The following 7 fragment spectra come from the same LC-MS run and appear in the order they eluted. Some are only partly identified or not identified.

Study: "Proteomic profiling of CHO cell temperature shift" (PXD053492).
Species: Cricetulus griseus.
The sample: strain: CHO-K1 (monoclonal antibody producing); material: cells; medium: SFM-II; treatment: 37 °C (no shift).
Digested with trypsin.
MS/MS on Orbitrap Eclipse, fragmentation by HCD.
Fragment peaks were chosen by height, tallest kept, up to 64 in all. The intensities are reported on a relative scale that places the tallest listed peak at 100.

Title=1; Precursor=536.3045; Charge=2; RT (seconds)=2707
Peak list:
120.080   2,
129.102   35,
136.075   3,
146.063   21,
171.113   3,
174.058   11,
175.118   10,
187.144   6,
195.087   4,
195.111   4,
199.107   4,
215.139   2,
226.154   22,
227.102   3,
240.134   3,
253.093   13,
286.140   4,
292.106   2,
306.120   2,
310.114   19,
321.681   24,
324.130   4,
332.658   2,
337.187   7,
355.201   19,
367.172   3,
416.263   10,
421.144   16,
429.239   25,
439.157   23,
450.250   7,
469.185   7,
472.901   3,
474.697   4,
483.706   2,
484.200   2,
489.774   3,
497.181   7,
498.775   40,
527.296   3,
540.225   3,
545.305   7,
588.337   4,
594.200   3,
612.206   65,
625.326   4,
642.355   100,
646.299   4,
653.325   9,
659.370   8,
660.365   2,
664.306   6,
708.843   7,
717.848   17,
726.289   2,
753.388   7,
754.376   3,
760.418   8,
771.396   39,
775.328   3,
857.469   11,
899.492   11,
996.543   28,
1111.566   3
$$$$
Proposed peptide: LTPTASGPSLK
Chance of being right: 90%
Labelled peaks: 129.102 = y1-H2O, 187.144 = a2, 215.139 = b2, 429.239 = y9++, 527.296 = precursor-H2O++, 588.337 = y6, 659.370 = y7, 760.418 = y8, 857.469 = y9

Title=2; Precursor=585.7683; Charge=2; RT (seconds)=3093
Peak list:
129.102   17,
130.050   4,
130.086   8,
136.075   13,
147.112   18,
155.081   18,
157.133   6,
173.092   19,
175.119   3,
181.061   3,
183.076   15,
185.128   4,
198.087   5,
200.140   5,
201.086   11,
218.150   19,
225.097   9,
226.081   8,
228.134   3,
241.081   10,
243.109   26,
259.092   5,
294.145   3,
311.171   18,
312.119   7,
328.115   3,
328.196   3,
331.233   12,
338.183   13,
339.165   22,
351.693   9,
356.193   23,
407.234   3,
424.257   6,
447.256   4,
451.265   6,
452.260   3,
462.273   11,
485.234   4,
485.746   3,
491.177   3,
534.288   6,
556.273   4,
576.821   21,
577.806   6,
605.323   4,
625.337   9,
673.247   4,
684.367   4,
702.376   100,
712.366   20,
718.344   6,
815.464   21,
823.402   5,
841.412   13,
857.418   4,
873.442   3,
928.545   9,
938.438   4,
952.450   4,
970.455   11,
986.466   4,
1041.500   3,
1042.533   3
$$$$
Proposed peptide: EAEESYMLAK
Chance of being right: 99%
Labelled peaks: 129.102 = y1-H2O, 130.086 = y1-NH3, 136.075 = imm(Y), 147.112 = y1, 173.092 = a2, 183.076 = b2-H2O, 200.140 = y2-H2O, 201.086 = b2, 218.150 = y2, 312.119 = b3-H2O, 331.233 = y3, 462.273 = y4, 625.337 = y5, 712.366 = y6, 823.402 = y7-H2O, 841.412 = y7, 952.450 = y8-H2O, 970.455 = y8, 1041.500 = y9

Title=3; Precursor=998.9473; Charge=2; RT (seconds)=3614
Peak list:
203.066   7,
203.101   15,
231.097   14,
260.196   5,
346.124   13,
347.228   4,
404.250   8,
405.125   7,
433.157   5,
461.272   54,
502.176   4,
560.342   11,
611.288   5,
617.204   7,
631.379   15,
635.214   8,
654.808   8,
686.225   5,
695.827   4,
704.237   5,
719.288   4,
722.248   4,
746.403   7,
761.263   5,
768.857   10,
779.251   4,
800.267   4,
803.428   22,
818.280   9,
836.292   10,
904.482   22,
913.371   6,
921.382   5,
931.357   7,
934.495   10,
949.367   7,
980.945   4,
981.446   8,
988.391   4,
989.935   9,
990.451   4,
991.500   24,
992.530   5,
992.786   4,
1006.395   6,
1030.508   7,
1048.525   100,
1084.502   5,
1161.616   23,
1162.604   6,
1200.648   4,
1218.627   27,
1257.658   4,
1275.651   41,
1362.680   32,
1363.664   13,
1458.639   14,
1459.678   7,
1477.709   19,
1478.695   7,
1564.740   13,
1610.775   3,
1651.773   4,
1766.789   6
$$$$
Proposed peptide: TEDSSDSGGLGSTGDAVGGSLK
Chance of being right: 99%
Labelled peaks: 203.066 = int. DS, 203.101 = a2, 231.097 = b2, 260.196 = y2, 346.124 = b3, 347.228 = y3, 404.250 = y4, 405.125 = int. DSSD, 433.157 = b4, 461.272 = y5, 502.176 = b5-H2O, 560.342 = y6, 617.204 = b6-H2O, 631.379 = y7, 635.214 = b6, 704.237 = b7-H2O, 722.248 = b7, 746.403 = y8, 761.263 = b8-H2O, 803.428 = y9, 818.280 = b9-H2O, 836.292 = b9, 904.482 = y10, 921.382 = a10, 931.357 = b10-H2O, 949.367 = b10, 988.391 = b11-H2O, 989.935 = precursor-H2O++, 991.500 = y11, 1006.395 = b11, 1030.508 = y12-H2O, 1048.525 = y12, 1161.616 = y13, 1218.627 = y14, 1257.658 = y15-H2O, 1275.651 = y15, 1362.680 = y16, 1459.678 = y17-H2O, 1477.709 = y17, 1564.740 = y18, 1651.773 = y19, 1766.789 = y20

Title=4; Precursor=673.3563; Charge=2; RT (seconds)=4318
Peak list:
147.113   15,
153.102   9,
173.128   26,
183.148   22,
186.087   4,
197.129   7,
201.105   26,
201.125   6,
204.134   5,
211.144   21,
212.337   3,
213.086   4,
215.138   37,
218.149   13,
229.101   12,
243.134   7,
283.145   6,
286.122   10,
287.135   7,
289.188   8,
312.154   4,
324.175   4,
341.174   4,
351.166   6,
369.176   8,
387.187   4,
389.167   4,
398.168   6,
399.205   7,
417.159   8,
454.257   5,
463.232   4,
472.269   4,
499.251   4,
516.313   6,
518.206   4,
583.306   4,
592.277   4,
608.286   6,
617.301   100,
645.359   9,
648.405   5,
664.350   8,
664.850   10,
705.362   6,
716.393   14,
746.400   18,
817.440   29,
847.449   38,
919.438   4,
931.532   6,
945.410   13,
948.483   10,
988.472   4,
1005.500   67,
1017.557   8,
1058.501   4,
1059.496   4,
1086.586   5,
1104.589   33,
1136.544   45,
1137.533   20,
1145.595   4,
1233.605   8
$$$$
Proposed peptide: QTGQILLEQMGK
Chance of being right: 90%
Labelled peaks: 147.113 = y1, 204.134 = y2, 213.086 = b2-NH3, 287.135 = b3, 398.168 = b4-NH3, 463.232 = y4, 592.277 = y5, 664.350 = precursor-H2O++, 664.850 = precursor-NH3++, 705.362 = y6, 931.532 = y8
Further peaks fit a co-eluting peptide: LPMGMTAENLAAK, 2+, precursor 673.84. Ions: 211.144 = b2, 218.149 = y2, 289.188 = y3, 399.205 = b4, 516.313 = y5, 645.359 = y6, 716.393 = y7, 817.440 = y8, 948.483 = y9, 1005.500 = y10, 1058.501 = b10, 1136.544 = y11, 1233.605 = y12

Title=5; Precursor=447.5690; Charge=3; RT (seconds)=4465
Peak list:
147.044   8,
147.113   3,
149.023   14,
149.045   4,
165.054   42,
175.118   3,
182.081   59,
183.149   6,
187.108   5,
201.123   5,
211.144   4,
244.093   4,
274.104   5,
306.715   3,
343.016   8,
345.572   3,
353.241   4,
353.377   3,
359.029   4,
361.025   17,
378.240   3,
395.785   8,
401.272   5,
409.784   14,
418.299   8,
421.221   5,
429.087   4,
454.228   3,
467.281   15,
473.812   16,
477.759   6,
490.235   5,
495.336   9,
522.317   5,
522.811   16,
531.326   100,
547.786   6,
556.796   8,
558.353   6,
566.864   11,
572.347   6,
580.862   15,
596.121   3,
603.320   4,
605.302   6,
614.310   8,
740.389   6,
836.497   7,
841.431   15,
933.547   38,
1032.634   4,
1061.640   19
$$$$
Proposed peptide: IDGTITHLWER
Chance of being right: 90%
Labelled peaks: 175.118 = y1, 201.123 = a2, 421.221 = y6++, 477.759 = y7++, 490.235 = y3, 547.786 = y9-H2O++, 556.796 = y9++, 603.320 = y4, 605.302 = y10-H2O++, 614.310 = y10++, 740.389 = y5, 841.431 = y6

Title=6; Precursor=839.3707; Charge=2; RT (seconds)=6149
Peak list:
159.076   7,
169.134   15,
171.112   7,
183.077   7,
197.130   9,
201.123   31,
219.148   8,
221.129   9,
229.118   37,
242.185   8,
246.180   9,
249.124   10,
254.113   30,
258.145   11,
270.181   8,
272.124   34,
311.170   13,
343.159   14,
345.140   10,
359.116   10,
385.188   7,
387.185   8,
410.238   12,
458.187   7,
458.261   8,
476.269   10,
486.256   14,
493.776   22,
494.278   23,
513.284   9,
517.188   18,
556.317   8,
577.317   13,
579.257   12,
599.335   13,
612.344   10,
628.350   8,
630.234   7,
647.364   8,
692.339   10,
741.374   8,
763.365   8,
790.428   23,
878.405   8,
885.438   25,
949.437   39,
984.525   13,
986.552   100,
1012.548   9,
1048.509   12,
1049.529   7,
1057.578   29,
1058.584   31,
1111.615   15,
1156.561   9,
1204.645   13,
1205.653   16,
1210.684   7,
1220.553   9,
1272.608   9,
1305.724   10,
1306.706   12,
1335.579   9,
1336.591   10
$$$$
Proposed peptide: [Acetyl]-ASAADGDVGEALEQM[Oxidation]R
Chance of being right: 99%
Labelled peaks: 183.077 = b2-H2O, 254.113 = b3-H2O, 272.124 = b3, 343.159 = b4, 345.140 = int. SAAD, 359.116 = int. ADGD, 458.187 = b5, 579.257 = y4, 630.234 = b7, 692.339 = y5, 763.365 = y6, 885.438 = y8-CH4SO, 949.437 = y8, 1048.509 = y9, 1156.561 = y11-CH4SO, 1220.553 = y11, 1335.579 = y12, 1336.591 = y12 isotope
Further peaks fit a co-eluting peptide: VETGVLKPGMVVTFAPVNVTTEVK, 3+, precursor 839.13. Ions: 229.118 = b2, 246.180 = y2, 387.185 = b4, 476.269 = y4, 486.256 = b5, 577.317 = y5, 599.335 = b6, 790.428 = y7, 986.552 = y9, 1012.548 = b10, 1057.578 = y10, 1111.615 = b11, 1204.645 = y11, 1210.684 = b12

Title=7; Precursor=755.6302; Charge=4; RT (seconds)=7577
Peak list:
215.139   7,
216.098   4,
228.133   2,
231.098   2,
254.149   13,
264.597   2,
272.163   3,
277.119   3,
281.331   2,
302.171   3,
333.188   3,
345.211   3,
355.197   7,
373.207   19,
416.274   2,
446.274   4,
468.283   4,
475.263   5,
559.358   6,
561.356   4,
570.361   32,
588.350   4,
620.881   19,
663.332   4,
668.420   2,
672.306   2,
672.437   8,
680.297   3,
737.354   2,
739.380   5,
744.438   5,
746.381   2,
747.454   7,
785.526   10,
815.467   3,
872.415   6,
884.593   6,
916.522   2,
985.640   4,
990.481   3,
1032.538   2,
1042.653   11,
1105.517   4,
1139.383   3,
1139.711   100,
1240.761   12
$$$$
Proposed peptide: SQVEDLQATFSGIHSFQDLTAGVLAQTR
Chance of being right: 60%
Labelled peaks: 216.098 = b2, 475.263 = y4, 588.350 = y5, 744.438 = y7, 815.467 = y8, 916.522 = y9